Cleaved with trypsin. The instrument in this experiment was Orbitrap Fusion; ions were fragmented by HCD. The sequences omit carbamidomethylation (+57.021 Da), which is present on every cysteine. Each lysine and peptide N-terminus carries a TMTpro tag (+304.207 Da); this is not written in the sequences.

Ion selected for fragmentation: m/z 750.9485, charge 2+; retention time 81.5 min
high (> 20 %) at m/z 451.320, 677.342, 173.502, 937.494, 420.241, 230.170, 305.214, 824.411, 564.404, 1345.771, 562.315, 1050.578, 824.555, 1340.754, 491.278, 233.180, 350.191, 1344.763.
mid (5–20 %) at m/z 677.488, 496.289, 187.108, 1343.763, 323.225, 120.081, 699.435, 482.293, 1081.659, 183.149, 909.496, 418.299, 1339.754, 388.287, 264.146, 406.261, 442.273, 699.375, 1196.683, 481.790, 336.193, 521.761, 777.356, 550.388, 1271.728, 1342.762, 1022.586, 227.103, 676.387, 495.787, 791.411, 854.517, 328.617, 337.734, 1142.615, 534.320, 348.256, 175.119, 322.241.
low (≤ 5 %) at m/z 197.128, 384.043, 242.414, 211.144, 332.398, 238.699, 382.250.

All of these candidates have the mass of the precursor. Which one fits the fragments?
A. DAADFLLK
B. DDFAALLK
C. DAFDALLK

Answer: A (DAADFLLK). Matched b and y ions stand at 12 for A, 8 for B and 9 for C.

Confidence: secure
Fragment ions: 451.320 y1 | 564.404 y2 | 677.488 y3 | 824.555 y4 | 1081.659 y7 | 420.241 b1 | 491.278 b2 | 562.315 b3 | 677.342 b4 | 824.411 b5 | 937.494 b6 | 1050.578 b7 | 534.320 a3 | 909.496 a6 | 1022.586 a7 | 120.081 immonium F | 305.214 intact tag